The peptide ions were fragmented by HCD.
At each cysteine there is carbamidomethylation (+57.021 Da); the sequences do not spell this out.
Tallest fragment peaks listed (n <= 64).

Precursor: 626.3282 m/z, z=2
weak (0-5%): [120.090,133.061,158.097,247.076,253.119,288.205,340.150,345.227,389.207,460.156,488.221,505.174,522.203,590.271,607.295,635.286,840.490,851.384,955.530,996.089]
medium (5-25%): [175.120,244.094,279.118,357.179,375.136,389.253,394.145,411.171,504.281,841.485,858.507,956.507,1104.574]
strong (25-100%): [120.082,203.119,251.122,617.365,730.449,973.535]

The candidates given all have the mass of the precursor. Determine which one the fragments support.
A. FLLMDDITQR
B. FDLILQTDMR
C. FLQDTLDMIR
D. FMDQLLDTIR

D; FMDQLLDTIR.

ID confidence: firm, 99%
Labelled peaks: y1 175.120; y2 288.205; y3 389.253; y4 504.281; y5 617.365; y6 730.449; y7 858.507; y8 973.535; y9 1104.574; b2 279.118; b3 394.145; b4 522.203; b5 635.286; y7-18 840.490; y7-17 841.485; y8-18 955.530; y8-17 956.507; b4-17 505.174; a2 251.122; a5 607.295; internal DQ 244.094; internal MD 247.076; internal DQL 357.179; internal MDQ 375.136; internal MDQL 488.221; immonium F 120.082